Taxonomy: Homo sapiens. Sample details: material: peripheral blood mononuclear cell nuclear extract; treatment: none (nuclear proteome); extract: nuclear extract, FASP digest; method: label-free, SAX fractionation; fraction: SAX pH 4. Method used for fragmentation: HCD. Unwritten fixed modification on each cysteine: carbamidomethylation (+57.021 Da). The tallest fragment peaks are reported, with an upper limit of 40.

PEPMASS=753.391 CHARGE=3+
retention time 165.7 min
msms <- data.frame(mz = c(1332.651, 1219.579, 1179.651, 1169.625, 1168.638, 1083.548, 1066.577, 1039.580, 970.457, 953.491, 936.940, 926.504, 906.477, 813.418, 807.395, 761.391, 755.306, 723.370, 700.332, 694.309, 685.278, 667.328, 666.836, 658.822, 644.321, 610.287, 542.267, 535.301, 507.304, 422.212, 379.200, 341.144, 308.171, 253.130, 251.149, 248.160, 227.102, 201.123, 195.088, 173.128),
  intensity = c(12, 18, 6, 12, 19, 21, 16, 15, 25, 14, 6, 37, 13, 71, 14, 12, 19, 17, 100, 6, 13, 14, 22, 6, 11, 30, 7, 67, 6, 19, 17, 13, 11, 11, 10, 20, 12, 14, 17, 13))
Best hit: GHINLPENSQELLLGTYMTK
Reliability: firm, 99%
Mods: none
Calculated monoisotopic mass: 2257.1413 Da
Bonds covered: 13 of 19
Precursor neutral mass: 2257.151 Da
Order not shown by the fragments: G1-H2, P6-E7, N8-Q10, G15-T16, T19-K20
Assigned peaks:
195.09,b2+
227.10,internal PE
248.16,y2+
251.15,internal HI
308.17,b3+
341.14,internal PEN
379.20,y3+
422.21,b4+
507.30,a5+
535.30,b5+
542.27,y4+
610.29,b11++
666.84,b12++
685.28,internal PENSQE
700.33,y6+
723.37,b13++
761.39,b7+
813.42,y7+
926.50,y8+
1039.58,y9+
1168.64,y10+
1219.58,b11+
1332.65,b12+